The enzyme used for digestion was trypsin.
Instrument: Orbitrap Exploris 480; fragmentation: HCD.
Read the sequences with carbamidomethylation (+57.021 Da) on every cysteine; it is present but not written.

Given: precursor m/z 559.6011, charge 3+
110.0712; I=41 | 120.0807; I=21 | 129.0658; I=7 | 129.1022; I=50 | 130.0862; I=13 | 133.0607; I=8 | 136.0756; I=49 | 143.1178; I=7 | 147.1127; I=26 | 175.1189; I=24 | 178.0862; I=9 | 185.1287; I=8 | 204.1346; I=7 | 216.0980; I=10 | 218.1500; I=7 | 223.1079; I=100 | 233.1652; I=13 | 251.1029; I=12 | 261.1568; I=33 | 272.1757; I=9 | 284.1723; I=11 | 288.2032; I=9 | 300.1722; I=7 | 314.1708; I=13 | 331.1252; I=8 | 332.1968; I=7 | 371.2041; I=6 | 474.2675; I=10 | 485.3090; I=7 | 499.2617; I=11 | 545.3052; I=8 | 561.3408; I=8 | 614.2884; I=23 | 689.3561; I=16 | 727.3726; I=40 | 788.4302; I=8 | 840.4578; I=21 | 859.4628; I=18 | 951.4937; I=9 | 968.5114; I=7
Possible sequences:
* SYTNDQQILDQSHK (99%)
PTMs: none
Chemical formula: C70H109N21O27
Precursor error: +0.8 ppm
Bond coverage: 9 of 13
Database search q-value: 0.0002
Residues whose order the peaks leave open: S1-Y2, T3-Q6
Matched peaks:
110.0712; I=41 [immonium H] | 120.0807; I=21 [?] | 129.0658; I=7 [?] | 129.1022; I=50 [y1-H2O] | 130.0862; I=13 [y1-NH3] | 133.0607; I=8 [?] | 136.0756; I=49 [immonium Y] | 143.1178; I=7 [?] | 147.1127; I=26 [y1] | 175.1189; I=24 [?] | 178.0862; I=9 [?] | 185.1287; I=8 [?] | 204.1346; I=7 [?] | 216.0980; I=10 [TN internal] | 218.1500; I=7 [?] | 223.1079; I=100 [a2] | 233.1652; I=13 [?] | 251.1029; I=12 [b2] | 261.1568; I=33 [?] | 272.1757; I=9 [?] | 284.1723; I=11 [y2] | 288.2032; I=9 [?] | 300.1722; I=7 [?] | 314.1708; I=13 [?] | 331.1252; I=8 [TND internal] | 332.1968; I=7 [?] | 371.2041; I=6 [y3] | 474.2675; I=10 [?] | 485.3090; I=7 [?] | 499.2617; I=11 [y4] | 545.3052; I=8 [?] | 561.3408; I=8 [?] | 614.2884; I=23 [y5] | 689.3561; I=16 [?] | 727.3726; I=40 [y6] | 788.4302; I=8 [?] | 840.4578; I=21 [y7] | 859.4628; I=18 [?] | 951.4937; I=9 [y8-NH3] | 968.5114; I=7 [y8]